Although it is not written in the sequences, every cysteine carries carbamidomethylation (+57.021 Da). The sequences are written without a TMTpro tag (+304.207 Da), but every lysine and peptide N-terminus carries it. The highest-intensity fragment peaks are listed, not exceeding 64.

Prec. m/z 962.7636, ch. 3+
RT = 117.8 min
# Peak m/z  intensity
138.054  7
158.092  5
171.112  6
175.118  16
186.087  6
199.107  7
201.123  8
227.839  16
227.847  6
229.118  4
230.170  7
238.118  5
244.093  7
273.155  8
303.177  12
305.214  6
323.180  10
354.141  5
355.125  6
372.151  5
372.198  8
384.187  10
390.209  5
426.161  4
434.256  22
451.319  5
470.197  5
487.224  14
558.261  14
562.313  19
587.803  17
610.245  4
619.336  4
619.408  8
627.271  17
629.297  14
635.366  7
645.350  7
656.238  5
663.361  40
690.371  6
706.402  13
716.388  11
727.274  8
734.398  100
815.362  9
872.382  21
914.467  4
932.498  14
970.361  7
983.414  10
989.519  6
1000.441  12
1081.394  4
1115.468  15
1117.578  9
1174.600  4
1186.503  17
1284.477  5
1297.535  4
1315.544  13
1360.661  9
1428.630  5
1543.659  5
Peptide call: EQTAPTGQGADIEADQGGEAADS(+79.97)QR (confidence 0.99)
Mods: phosphorylation on S23 | Elemental formula: C106[13C]7H182N33[15N]2O51P | Matched intensity: 76% | Cleavages seen: 15 of 24 | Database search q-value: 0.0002 | Protein match: Coiled-coil domain-containing protein 8 (CCDC8, Q9H0W5) | Location: 280-304 | Measured neutral mass: 2885.269 Da
Fragment annotation: 158.092 -> y1-NH3, 171.112 -> PT-CO internal, 175.118 -> y1, 186.087 -> GQ internal, 199.107 -> PT internal, 201.123 -> DI-CO internal, 229.118 -> DI internal, 244.093 -> DQ internal, 303.177 -> y2, 305.214 -> intact tag, 372.151 -> QGAD internal, 372.198 -> y3-H3PO4, 384.187 -> PTGQ internal, 434.256 -> b1, 487.224 -> y4-H3PO4, 558.261 -> y5-H3PO4, 562.313 -> b2, 629.297 -> y6-H3PO4, 635.366 -> a3, 645.350 -> b3-H2O, 656.238 -> y5, 663.361 -> b3, 706.402 -> a4, 716.388 -> b4-H2O, 727.274 -> y6, 734.398 -> b4, 815.362 -> y8-H3PO4, 872.382 -> y9-H3PO4, 932.498 -> b6, 970.361 -> y9, 989.519 -> b7, 1000.441 -> y10-H3PO4, 1081.394 -> y10-NH3, 1115.468 -> y11-H3PO4, 1117.578 -> b8, 1174.600 -> b9, 1186.503 -> y12-H3PO4, 1284.477 -> y12, 1315.544 -> y13-H3PO4, 1360.661 -> b11, 1428.630 -> y14-H3PO4, 1543.659 -> y15-H3PO4

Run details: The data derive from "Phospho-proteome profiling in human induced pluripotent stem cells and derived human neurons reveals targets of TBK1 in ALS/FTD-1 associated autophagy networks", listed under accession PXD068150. The sample was sourced from Homo sapiens. Recorded for this sample: method: TMTpro 18-plex, Orbitrap HCD MS2. The enzyme used for digestion was trypsin. Peptide fragmentation: HCD.